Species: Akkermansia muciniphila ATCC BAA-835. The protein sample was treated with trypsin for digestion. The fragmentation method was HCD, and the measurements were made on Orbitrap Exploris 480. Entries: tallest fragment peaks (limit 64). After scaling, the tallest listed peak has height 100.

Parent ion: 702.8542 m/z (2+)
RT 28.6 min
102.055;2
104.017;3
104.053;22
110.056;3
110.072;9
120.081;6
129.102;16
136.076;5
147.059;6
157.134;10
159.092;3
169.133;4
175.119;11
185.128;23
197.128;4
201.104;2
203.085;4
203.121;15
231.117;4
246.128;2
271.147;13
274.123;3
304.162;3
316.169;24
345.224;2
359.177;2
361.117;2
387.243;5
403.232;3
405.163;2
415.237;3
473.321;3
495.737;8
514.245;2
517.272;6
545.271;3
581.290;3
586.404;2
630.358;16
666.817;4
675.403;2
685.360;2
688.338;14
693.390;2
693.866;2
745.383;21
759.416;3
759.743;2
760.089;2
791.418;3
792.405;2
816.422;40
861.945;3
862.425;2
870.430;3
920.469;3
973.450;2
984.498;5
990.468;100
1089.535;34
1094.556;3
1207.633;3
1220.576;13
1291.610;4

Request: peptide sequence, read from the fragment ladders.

Precursor m/z = 702.8542, charge = 2+, neutral mass = 1403.694 Da.

Reading from the C-terminal end, the y series starts at water plus a proton (19.018):
y1 175.119: +156.101 = R
y2 304.162: +129.043 = E
y3 403.232: +99.070 = V
y4 517.272: +114.040 = N
y5 630.358: +113.086 = L/I
y6 745.383: +115.025 = D
y7 816.422: +71.039 = A
y 990.468: +174.046 = tentatively A + C, or S + S, order unknown
y 1089.535: +99.067 = V
y 1220.576: +131.041 = M
y 1291.610: +71.034 = A
From the last y ion to the intact peptide (MH+): 113.09 = L/I

b ladder, read from the N-terminal end, beginning with a proton (1.007):
b2 185.128: +184.121 = tentatively A + L/I, order unknown
b3 316.169: +131.041 = M
b4 415.237: +99.068 = V

Sequence with mass gaps: LAMV<gap 174.046>ADLNVER. Leu and Ile weigh the same, so both are written L.

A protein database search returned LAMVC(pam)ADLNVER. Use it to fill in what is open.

The gap of 174.046 is C(pam), calculated 174.046.
Whole peptide: calculated 1403.690 Da, measured 1403.694.

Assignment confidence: high, 90%
Matched peaks:
  990.468 y8
  816.422 y7
  1089.535 y9
  316.169 b3
  185.128 b2
  104.053 immonium M
  745.383 y6
  630.358 y5
  203.121 int(MV-CO)
  1220.576 y10
  175.119 y1
  157.134 a2
  495.737 y8 2+
  517.272 y4
  387.243 a4
  231.117 int(MV)
  203.085 int(AM)
  1291.610 y11
  415.237 b4
  545.271 y9 2+
  304.162 y2
  274.123 int(VC(pam))
  403.232 y3
  405.163 int(MVC(pam))
  361.117 int(C(pam)AD)
  102.055 immonium E
  246.128 int(VC(pam)-CO)